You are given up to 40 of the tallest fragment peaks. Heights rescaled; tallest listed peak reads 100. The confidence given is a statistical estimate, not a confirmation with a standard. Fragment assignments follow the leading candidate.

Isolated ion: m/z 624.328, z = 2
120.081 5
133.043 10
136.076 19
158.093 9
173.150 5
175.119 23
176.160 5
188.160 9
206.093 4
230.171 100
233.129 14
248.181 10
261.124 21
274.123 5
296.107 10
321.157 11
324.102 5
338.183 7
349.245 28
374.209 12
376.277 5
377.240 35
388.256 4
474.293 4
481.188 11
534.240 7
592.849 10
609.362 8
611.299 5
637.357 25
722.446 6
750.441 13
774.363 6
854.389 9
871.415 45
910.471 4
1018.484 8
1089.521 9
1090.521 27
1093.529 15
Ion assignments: y1 +R 175.119; y2 +Y 338.183; y4 +LC[Carbamidomethyl] 611.299; y5 +Y 774.363; y6 +P 871.415; b1 +[TMT6plex]-F 377.240; b2 +P 474.293; b3 +Y 637.357; b4 +L 750.441; b5 +C[Carbamidomethyl] 910.471; y1-NH3 158.093; y2-NH3 321.157; y3-NH3 481.188; y6-NH3 854.389; a1 349.245; a3 609.362; a4 722.446; int(PY-CO) 233.129; int(PY) 261.124; int(LC[Carbamidomethyl]) 274.123; int(C[Carbamidomethyl]Y-CO) 296.107; int(C[Carbamidomethyl]Y) 324.102; int(PYL) 374.209; int(PYLC[Carbamidomethyl]) 534.240; immonium F 120.081; immonium C(cam) 133.043; immonium Y 136.076; intact tag 230.171
Best hit: [TMT6plex]-FPYLC[Carbamidomethyl]YR - very strong, 99%
PTMs: a TMT 6/10/11-plex tag on the N-terminus and carbamidomethylation on C5 | Molecular formula: C57[13C]4H87N12[15N]O13S | Theoretical neutral mass: 1246.6372 Da | Intensity explained: 81% | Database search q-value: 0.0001 | Source protein: Sodium- and chloride-dependent glycine transporter 1 (Slc6a9, P28571) | Location: 112-118

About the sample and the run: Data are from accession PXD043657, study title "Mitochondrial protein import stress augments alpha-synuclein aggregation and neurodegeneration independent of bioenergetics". Source organism: Mus musculus. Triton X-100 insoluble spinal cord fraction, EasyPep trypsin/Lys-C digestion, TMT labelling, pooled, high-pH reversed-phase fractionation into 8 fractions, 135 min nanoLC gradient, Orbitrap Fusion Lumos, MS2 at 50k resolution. Recorded for this sample: material: spinal cord, Triton X-100 insoluble fraction; extract: 0.5% Triton X-100 insoluble fraction. Proteins were proteolysed with trypsin. Data acquired on Orbitrap Fusion Lumos.